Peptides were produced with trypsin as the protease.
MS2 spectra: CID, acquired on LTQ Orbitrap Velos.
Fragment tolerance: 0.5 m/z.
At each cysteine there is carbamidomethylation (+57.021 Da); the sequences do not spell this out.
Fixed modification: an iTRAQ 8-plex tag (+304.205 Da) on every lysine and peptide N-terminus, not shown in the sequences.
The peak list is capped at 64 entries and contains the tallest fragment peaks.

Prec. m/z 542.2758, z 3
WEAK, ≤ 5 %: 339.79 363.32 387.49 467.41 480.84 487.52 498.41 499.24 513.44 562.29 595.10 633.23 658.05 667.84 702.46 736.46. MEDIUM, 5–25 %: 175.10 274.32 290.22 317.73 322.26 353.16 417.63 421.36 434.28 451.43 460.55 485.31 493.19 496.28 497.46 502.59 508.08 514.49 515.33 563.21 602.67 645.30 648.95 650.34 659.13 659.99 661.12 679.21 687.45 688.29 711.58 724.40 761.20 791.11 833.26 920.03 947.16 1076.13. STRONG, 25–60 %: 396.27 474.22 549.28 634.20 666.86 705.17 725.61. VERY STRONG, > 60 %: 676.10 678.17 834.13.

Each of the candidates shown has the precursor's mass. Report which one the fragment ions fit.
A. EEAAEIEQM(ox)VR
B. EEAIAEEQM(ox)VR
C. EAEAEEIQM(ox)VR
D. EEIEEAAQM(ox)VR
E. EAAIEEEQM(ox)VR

EEAAEIEQM(ox)VR, choice A. Matched b and y ions by option: 18 for A, 12 for B, 14 for C, 8 for D and 9 for E.

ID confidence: firm
Annotated peaks: 175.10 is y_1, 339.79 is y_5^2+, 353.16 is b_4^2+, 396.27 is y_6^2+, 417.63 is b_5^2+, 434.28 is b_1, 460.55 is y_7^2+, 474.22 is b_6^2+, 496.28 is y_8^2+, 549.28 is y_4, 563.21 is b_2, 602.67 is b_8^2+, 634.20 is b_3, 676.10 is b_9^2+, 678.17 is y_5, 679.21 is y_5 isotope, 705.17 is b_4, 725.61 is b_10^2+, 791.11 is y_6, 834.13 is b_5, 947.16 is b_6